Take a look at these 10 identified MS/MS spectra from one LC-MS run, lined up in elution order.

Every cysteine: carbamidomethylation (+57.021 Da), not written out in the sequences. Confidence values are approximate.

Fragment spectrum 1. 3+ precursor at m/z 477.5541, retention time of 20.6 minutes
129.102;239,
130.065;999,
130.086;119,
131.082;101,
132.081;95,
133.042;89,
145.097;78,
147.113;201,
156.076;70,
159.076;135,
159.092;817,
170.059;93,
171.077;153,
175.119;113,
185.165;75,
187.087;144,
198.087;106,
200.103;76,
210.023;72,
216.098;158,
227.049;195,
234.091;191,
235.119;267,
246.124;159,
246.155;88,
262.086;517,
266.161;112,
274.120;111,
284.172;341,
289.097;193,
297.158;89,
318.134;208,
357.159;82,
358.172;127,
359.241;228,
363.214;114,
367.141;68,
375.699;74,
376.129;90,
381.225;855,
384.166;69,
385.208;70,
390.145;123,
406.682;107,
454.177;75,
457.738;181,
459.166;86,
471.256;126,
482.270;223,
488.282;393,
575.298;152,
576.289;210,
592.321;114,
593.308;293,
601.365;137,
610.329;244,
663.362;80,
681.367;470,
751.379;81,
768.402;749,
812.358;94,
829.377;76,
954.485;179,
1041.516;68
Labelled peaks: 147.113 [y1], 284.172 [y2], 381.225 [y3], 482.270 [y4], 610.329 [y5], 681.367 [y6], 768.402 [y7], 954.485 [y8], 1041.516 [y9], 262.086 [b2], 390.145 [b3], 129.102 [y1-H2O], 130.086 [y1-NH3], 266.161 [y2-H2O], 363.214 [y3-H2O], 592.321 [y5-H2O], 593.308 [y5-NH3], 297.158 [y5-NH3^2], 663.362 [y6-H2O], 751.379 [y7-NH3], 375.699 [y7-H2O^2], 576.289 [y10-H2O^2], 459.166 [b4-H2O], 234.091 [a2], 131.082 [internal SA-CO], 159.076 [internal SA], 198.087 [internal QS-H2O], 200.103 [internal AQ], 216.098 [internal QS], 235.119 [internal PH], 246.124 [internal SW-CO], 274.120 [internal SW], 289.097 [internal CQ], 376.129 [internal CQS], 133.042 [C(cam) immonium], 159.092 [W immonium]
Assignment: TCQSWSAQTPHK (confident, 99%)
Precursor mass error: -0.3 ppm | Bond coverage: 10 of 11 | Observed mass: 1429.640 Da

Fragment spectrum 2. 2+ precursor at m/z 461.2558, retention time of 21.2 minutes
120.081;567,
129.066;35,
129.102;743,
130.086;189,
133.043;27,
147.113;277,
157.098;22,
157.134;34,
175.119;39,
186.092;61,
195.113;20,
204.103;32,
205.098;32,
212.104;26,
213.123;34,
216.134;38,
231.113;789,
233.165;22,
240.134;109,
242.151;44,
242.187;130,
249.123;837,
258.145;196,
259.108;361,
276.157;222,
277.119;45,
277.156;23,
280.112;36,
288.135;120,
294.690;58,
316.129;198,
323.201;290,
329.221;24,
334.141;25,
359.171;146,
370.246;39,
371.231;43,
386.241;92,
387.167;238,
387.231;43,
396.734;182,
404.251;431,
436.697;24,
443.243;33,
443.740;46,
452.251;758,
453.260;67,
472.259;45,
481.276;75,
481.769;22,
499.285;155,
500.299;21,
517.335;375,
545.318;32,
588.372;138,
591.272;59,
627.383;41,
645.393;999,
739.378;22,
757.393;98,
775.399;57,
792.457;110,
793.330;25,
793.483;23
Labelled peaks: 147.113 [y1], 276.157 [y2], 404.251 [y3], 517.335 [y4], 588.372 [y5], 294.690 [y5^2], 645.393 [y6], 323.201 [y6^2], 792.457 [y7], 396.734 [y7^2], 277.119 [b2], 334.141 [b3], 775.399 [b7], 129.102 [y1-H2O], 130.086 [y1-NH3], 258.145 [y2-H2O], 386.241 [y3-H2O], 627.383 [y6-H2O], 259.108 [b2-H2O], 316.129 [b3-H2O], 387.167 [b4-H2O], 757.393 [b7-H2O], 249.123 [a2], 452.251 [precursor-H2O^2], 129.066 [internal GA], 205.098 [internal FG], 242.151 [internal GAI], 242.187 [internal IK], 370.246 [internal GAIK], 371.231 [internal IKE], 120.081 [F immonium]
Assignment: EFGAIKEK (confident, 99%)
Precursor mass error: +0.3 ppm | Bond coverage: 7 of 7 | Observed mass: 920.497 Da

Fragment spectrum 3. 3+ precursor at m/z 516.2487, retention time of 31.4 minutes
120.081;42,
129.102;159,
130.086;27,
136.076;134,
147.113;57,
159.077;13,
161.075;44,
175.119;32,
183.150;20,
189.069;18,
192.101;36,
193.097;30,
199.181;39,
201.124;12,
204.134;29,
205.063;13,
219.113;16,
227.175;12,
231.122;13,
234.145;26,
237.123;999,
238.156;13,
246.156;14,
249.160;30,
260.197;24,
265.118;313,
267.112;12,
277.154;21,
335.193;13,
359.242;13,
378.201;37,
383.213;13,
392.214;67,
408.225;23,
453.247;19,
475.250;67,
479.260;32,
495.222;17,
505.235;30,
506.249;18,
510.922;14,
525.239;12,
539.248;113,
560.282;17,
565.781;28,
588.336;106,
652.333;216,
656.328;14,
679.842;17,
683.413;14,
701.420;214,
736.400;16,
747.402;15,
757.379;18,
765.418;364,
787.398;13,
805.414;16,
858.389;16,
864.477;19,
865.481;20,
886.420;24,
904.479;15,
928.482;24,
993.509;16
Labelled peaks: 147.113 [y1], 204.134 [y2], 408.225 [y4], 479.260 [y5], 736.400 [y8], 993.509 [y10], 565.781 [y11^2], 679.842 [y13^2], 189.069 [b2], 129.102 [y1-H2O], 130.086 [y1-NH3], 161.075 [a2], 120.081 [F immonium]
Assignment: GMVEHEQGTVAGFGK (fairly confident, 90%)
Precursor mass error: -0.2 ppm | Bond coverage: 8 of 14 | Observed mass: 1545.724 Da
Likely interfering peptide: TYLIM[Oxidation]GTSK (2+, m/z 515.27): 234.145 [y2], 265.118 [b2], 335.193 [y3], 378.201 [b3], 392.214 [y4], 539.248 [y5], 652.333 [y6], 765.418 [y7], 928.482 [y8]

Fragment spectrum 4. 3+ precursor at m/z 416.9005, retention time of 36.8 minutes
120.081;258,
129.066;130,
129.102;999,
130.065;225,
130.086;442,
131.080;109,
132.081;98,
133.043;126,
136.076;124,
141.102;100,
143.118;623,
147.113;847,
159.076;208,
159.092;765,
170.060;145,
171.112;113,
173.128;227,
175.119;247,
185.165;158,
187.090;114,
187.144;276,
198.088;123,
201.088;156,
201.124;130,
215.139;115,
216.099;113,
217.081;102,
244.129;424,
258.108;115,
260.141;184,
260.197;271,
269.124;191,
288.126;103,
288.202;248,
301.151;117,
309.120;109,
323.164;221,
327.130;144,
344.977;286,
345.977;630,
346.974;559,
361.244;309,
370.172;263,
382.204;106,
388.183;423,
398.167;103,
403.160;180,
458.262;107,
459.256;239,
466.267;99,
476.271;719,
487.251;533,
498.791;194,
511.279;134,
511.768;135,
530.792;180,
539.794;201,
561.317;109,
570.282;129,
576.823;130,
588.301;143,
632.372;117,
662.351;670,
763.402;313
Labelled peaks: 147.113 [y1], 260.197 [y2], 361.244 [y3], 539.794 [y9^2], 171.112 [b2], 129.102 [y1-H2O], 130.086 [y1-NH3], 466.267 [y8-H2O^2], 530.792 [y9-H2O^2], 143.118 [a2]
Assignment: GLEM[Oxidation]LKAETLK (confident, 99%)
Precursor mass error: +0.1 ppm | Bond coverage: 4 of 10 | Observed mass: 1247.680 Da

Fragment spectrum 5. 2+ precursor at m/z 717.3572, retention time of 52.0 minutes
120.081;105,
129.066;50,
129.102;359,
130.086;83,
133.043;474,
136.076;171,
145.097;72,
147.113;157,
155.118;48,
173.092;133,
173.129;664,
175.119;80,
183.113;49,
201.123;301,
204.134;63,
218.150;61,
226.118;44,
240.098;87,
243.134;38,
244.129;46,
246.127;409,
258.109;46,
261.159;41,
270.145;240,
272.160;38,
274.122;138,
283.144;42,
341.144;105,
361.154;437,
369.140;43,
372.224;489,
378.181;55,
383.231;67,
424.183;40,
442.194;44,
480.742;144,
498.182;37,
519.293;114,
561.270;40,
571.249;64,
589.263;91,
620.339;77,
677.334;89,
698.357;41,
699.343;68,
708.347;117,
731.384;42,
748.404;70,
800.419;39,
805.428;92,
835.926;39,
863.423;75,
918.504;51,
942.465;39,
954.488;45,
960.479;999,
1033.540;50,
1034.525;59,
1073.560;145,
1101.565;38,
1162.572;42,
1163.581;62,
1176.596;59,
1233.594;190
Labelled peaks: 147.113 [y1], 204.134 [y2], 372.224 [y4], 519.293 [y5], 620.339 [y6], 748.404 [y7], 863.423 [y8], 960.479 [y9], 480.742 [y9^2], 1073.560 [y10], 1233.594 [y11], 201.123 [b2], 361.154 [b3], 129.102 [y1-H2O], 130.086 [y1-NH3], 942.465 [y9-H2O], 183.113 [b2-H2O], 173.129 [a2], 708.347 [precursor-H2O^2], 129.066 [internal AG], 226.118 [internal PAG], 246.127 [internal CL-CO], 274.122 [internal CL], 341.144 [internal PDQ], 442.194 [internal PDQT], 589.263 [internal PDQTF], 120.081 [F immonium], 133.043 [C(cam) immonium]
Assignment: TVCLPDQTFPAGK (confident, 99%)
Precursor mass error: -1.5 ppm | Bond coverage: 10 of 12 | Observed mass: 1432.700 Da

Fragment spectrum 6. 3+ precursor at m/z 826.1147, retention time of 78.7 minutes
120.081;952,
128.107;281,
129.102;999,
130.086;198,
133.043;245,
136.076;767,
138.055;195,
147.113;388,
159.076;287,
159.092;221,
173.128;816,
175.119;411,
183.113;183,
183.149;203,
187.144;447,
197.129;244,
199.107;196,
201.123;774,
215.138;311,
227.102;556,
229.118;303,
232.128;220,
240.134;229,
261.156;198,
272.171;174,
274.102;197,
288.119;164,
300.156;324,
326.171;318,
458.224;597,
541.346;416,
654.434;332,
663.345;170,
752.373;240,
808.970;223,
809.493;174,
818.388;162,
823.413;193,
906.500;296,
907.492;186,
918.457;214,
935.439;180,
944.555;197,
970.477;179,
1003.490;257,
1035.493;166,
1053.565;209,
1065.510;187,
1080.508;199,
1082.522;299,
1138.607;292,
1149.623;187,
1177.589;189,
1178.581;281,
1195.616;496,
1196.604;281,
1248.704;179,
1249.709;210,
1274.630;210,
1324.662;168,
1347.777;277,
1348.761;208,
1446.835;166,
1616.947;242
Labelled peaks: 147.113 [y1], 261.156 [y2], 906.500 [y8], 1149.623 [y10], 1248.704 [y11], 1347.777 [y12], 1446.835 [y13], 1616.947 [y15], 808.970 [y15^2], 944.555 [y18^2], 1138.607 [y22^2], 201.123 [b2], 129.102 [y1-H2O], 130.086 [y1-NH3], 183.113 [b2-H2O], 240.134 [b3-H2O], 173.128 [a2], 274.102 [internal TGD], 288.119 [internal SEA], 136.076 [Y immonium], 1249.709 [y11+i]
Assignment: VTGDSEATVGLVVVDKGVYVLNNK (fairly confident, 90%)
Precursor mass error: +0.1 ppm | Bond coverage: 10 of 23 | Observed mass: 2475.322 Da
Likely interfering peptide: QHLGEEIQFLPEVN (2+, m/z 826.92): 232.128 [y2], 458.224 [y4], 1082.522 [b9], 1195.616 [b10], 1274.630 [y11]

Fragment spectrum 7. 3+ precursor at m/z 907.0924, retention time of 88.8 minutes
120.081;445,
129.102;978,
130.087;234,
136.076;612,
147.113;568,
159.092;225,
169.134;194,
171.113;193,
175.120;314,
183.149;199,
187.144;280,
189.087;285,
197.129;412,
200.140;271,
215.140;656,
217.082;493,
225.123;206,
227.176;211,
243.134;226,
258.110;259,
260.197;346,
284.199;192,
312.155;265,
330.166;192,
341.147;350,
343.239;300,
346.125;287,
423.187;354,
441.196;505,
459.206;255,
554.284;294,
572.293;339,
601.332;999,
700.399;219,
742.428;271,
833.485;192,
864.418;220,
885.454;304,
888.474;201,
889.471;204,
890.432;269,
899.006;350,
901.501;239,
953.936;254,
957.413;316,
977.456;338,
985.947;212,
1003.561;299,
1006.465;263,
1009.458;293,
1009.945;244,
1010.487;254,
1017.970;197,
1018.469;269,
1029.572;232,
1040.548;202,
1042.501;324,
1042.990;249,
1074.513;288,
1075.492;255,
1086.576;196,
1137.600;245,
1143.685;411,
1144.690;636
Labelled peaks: 147.113 [y1], 953.936 [y16^2], 1017.970 [y17^2], 1074.513 [y18^2], 243.134 [b2], 459.206 [b4], 572.293 [b5], 129.102 [y1-H2O], 130.087 [y1-NH3], 1009.458 [y17-NH3^2], 1042.501 [y18-CH4SO^2], 225.123 [b2-H2O], 441.196 [b4-H2O], 554.284 [b5-H2O], 215.140 [a2], 330.166 [a3], 136.076 [Y immonium], 1018.469 [y17^2+i]
Assignment: ELDTLIQDSM[Oxidation]SELAM[Oxidation]YKDDLQTK (fairly confident, 90%)
Precursor mass error: -2.3 ppm | Bond coverage: 6 of 22 | Observed mass: 2718.255 Da

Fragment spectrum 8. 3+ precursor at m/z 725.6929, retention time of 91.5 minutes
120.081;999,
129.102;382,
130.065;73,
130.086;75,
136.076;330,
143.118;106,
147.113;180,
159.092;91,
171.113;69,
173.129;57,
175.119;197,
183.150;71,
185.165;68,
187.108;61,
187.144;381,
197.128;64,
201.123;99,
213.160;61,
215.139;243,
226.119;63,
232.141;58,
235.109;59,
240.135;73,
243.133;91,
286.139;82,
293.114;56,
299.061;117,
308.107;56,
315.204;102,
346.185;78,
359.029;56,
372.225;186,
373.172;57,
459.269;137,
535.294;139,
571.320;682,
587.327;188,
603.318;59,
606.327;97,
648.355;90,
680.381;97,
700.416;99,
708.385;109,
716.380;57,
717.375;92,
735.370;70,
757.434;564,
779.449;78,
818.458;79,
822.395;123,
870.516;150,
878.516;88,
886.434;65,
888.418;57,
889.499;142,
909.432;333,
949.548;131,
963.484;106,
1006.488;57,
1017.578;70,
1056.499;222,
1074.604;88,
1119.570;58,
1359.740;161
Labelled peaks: 147.113 [y1], 315.204 [y3], 372.225 [y4], 535.294 [y5], 606.327 [y6], 735.370 [y7], 822.395 [y8], 909.432 [y9], 1056.499 [y10], 215.139 [b2], 1006.488 [b9], 1119.570 [b10], 129.102 [y1-H2O], 130.086 [y1-NH3], 201.123 [y2-NH3], 197.128 [b2-H2O], 187.144 [a2], 187.108 [internal SV], 226.119 [internal GPA], 235.109 [internal FS], 120.081 [F immonium], 136.076 [Y immonium]
Assignment: TLTSVQDFNLFSSEAYGPAK (confident, 99%)
Precursor mass error: +1.7 ppm | Bond coverage: 11 of 19 | Observed mass: 2174.057 Da
Likely interfering peptide: DGISASVSTPSTGFLGLQLNGR (3+, m/z 726.38): 175.119 [y1], 232.141 [y2], 286.139 [b3], 346.185 [y3], 373.172 [b4], 459.269 [y4], 587.327 [y5], 700.416 [y6], 757.434 [y7], 870.516 [y8], 1074.604 [y10], 1359.740 [y13]

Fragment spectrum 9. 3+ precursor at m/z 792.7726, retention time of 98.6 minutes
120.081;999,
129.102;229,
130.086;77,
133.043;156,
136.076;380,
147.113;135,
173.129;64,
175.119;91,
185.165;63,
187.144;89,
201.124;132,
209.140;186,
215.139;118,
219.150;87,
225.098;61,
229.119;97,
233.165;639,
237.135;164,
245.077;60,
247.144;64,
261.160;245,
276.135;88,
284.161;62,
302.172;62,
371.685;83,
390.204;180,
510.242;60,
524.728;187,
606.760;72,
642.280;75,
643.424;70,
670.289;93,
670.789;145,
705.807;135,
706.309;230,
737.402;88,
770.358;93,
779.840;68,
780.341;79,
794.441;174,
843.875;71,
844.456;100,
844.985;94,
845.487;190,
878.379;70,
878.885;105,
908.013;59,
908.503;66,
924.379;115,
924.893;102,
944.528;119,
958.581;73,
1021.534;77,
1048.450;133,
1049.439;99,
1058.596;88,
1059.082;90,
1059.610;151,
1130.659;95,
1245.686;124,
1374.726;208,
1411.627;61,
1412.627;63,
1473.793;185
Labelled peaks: 175.119 [y1], 643.424 [y5], 845.487 [y7], 958.581 [y8], 1059.610 [y9], 1130.659 [y10], 1245.686 [y11], 1374.726 [y12], 1473.793 [y13], 737.402 [y13^2], 944.528 [y17^2], 1058.596 [y19^2], 261.160 [b2], 390.204 [b3], 233.165 [a2], 173.129 [internal SI-CO], 187.144 [internal IT-CO], 201.124 [internal SI], 215.139 [internal IT], 229.119 [internal EV], 245.077 [internal ED], 284.161 [internal SIT-H2O], 302.172 [internal SIT], 120.081 [F immonium]
Assignment: FIEVSITIVEDATISDKINLR (confident, 99%)
Precursor mass error: +0.5 ppm | Bond coverage: 12 of 20 | Observed mass: 2375.296 Da

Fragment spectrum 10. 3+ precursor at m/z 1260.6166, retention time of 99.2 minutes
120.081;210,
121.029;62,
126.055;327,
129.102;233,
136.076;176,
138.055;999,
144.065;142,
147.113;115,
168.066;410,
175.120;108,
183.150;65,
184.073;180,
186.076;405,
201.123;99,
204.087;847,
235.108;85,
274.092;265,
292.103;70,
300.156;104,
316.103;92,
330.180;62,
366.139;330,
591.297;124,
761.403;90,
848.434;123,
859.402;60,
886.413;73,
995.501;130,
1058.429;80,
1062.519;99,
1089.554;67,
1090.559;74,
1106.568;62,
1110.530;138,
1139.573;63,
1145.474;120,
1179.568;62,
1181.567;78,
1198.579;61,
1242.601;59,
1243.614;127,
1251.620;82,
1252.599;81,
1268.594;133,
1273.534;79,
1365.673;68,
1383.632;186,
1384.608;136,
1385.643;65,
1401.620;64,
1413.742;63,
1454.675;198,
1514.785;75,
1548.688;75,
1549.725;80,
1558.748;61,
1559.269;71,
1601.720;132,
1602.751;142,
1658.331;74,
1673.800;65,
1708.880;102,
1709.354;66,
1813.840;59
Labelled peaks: 147.113 [y1], 591.297 [y5], 761.403 [y7], 848.434 [y8], 995.501 [y9], 1110.530 [y10], 1181.567 [y11], 1268.594 [y12], 1383.632 [y13], 1454.675 [y14], 1601.720 [y15], 235.108 [b2], 129.102 [y1-H2O], 330.180 [b3-H2O], 120.081 [F immonium]
Assignment: FSISTEASLDSTLKELGITNAFADSADFSGISEEVK (fairly confident, 90%)
Precursor mass error: -0.9 ppm | Bond coverage: 12 of 35 | Observed mass: 3778.828 Da

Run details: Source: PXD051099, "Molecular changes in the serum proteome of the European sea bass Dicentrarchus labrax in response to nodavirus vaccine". Sample origin: Dicentrarchus labrax. Conditions of this sample: material: blood serum. Protease: trypsin. For these measurements the instrument was Orbitrap Exploris 480.